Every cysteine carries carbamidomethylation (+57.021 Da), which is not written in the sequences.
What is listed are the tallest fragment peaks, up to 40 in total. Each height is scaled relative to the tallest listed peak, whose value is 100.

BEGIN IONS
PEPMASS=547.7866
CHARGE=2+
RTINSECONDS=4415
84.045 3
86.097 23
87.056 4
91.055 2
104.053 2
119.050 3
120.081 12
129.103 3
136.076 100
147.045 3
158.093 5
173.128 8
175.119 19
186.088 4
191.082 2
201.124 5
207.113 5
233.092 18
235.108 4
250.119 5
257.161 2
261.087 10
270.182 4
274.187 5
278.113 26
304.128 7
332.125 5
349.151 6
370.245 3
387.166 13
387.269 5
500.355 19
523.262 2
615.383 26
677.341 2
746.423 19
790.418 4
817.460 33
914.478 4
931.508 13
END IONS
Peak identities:
175.12  y1 +R
274.19  y2 +V
387.27  y3 +L
500.36  y4 +L
615.38  y5 +D
746.42  y6 +M
817.46  y7 +A
931.51  y8 +N
278.11  b2 +YN
349.15  b3 +A
158.09  y1-NH3
257.16  y2-NH3
370.25  y3-NH3
914.48  y8-NH3
261.09  b2-NH3
332.13  b3-NH3
250.12  a2
186.09  int NA
86.10  immonium L/I
87.06  immonium N
104.05  immonium M
136.08  immonium Y
Best candidate: YNAMDLLVR, probability 99%
Mods: none
Calculated mass: 1093.5590 Da
Matched intensity: 77%
Bond coverage: 8 of 8
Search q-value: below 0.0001
Neutral mass: 1093.559 Da

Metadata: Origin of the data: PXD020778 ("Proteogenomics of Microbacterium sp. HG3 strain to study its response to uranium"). The sample derives from Microbacterium sp. The sample: strain: HG3. enzyme=trypsin. Instrument = Q Exactive HF.